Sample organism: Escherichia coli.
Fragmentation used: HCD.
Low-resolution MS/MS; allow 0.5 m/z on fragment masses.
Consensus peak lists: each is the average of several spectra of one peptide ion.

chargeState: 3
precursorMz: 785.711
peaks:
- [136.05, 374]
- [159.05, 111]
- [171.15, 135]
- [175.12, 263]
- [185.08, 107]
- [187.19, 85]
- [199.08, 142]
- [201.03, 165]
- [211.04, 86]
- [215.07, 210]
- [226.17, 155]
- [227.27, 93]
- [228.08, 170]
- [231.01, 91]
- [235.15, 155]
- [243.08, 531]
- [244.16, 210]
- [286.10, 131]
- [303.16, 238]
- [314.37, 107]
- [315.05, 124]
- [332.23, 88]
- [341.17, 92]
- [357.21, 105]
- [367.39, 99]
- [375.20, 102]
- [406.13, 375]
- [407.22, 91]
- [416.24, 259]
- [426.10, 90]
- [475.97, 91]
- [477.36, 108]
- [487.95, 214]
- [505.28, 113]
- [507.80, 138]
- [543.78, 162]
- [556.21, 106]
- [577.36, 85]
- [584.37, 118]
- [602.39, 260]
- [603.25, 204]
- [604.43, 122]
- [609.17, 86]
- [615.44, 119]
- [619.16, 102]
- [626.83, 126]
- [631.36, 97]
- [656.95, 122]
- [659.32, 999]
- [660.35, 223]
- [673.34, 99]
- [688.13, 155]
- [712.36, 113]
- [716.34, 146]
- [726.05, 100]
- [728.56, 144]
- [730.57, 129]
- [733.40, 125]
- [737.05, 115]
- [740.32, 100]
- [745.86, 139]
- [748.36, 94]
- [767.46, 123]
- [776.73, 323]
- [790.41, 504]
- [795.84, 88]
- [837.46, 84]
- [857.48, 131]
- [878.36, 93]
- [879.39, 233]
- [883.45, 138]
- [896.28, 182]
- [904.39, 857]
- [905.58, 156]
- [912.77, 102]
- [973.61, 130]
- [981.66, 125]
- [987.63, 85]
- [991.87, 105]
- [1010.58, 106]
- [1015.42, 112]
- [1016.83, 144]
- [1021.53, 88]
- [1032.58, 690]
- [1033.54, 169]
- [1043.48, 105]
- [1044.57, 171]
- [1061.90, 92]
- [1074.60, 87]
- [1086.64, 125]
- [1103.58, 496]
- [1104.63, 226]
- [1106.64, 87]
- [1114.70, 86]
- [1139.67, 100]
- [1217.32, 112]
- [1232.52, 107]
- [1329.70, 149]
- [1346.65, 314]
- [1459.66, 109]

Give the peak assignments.
- 659.32: y(5)
- 904.39: y(7)
- 1032.58: y(8)
- 243.08: b(2)
- 790.41: y(6)
- 1103.58: y(9)
- 406.13: b(3)
- 136.05: Y immonium
- 1346.65: y(11)
- 175.12: y(1)
- 602.39: y(4)
- 416.24: y(3)
- 303.16: y(2)
- 879.39: b(8)-NH3
- 1104.63: y(9) isotope
- 660.35: y(5) isotope
- 215.07: a(2)
- 1033.54: y(8) isotope
- 905.58: y(7) isotope
- 716.34: b(7)-NH3
- 286.10: y(2)-NH3
- 730.57: y(12)++
- 626.83: b(11)++
- 733.40: b(7)
- 505.28: b(4)
- 1015.42: y(8)-NH3
- 159.05: W immonium
- 1459.66: y(12)
- 1232.52: y(10)
- 878.36: b(8)-H2O
- 407.22: b(3) isotope

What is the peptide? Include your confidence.
IEYVGNGYINEAQNMGWLQR (near certain, 99%)

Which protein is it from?
Flagellar L-ring protein (flgH, P0A6S0), residues 205 to 224.

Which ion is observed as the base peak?
Peak at m/z 659.32, assigned y(5): the last 5 residues (GWLQR), charge 1+.

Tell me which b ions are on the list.
b2, b3, b4, b7 and b11.

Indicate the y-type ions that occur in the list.
y1, y2, y3, y4, y5, y6, y7, y8, y9, y10, y11 and y12.